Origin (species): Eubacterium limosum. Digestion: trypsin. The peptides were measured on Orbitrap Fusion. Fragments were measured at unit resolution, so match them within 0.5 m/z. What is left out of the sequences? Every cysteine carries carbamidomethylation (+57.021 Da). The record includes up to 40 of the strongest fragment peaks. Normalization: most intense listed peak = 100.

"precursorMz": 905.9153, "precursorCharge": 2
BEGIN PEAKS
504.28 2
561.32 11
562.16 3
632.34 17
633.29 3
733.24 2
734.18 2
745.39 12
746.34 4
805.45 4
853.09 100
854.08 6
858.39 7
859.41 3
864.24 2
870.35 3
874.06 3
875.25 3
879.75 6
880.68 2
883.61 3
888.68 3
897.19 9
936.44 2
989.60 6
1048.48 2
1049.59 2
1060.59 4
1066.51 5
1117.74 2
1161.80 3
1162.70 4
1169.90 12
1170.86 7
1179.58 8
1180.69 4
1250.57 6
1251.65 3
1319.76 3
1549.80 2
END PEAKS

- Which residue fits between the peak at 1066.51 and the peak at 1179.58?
  For a gap of 113.07, the match is leucine or isoleucine (L/I), with residue mass 113.08.

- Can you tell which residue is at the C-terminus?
  Arginine, written R.

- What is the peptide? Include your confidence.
  M[+15.9949]NTECVAMLLAGGQGSR
Probability correct: 99%

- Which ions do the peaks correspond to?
  - y5, 504.28
- y6, 561.32
- y6 iso1, 562.16
- y7, 632.34
- y7 iso1, 633.29
- b6-H2O, 733.24
- b6-NH3, 734.18
- y8, 745.39
- y8 iso1, 746.34
- b7-NH3, 805.45
- y9, 858.39
- y9 iso1, 859.41
- p-H2O²⁺, 897.19
- b8-NH3, 936.44
- y10, 989.60
- b9-H2O, 1048.48
- b9-NH3, 1049.59
- y11, 1060.59
- b9, 1066.51
- b10, 1179.58
- b10 iso1, 1180.69
- b11, 1250.57
- b11 iso1, 1251.65
- y13, 1319.76

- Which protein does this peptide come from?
  Glucose-1-phosphate adenylyltransferase (glgC, A0AAC9QTF4), residues 2 to 18.

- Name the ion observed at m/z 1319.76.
  m/z 1319.76 is identified as y13, representing the last 13 residues (CVAMLLAGGQGSR), charge 1+.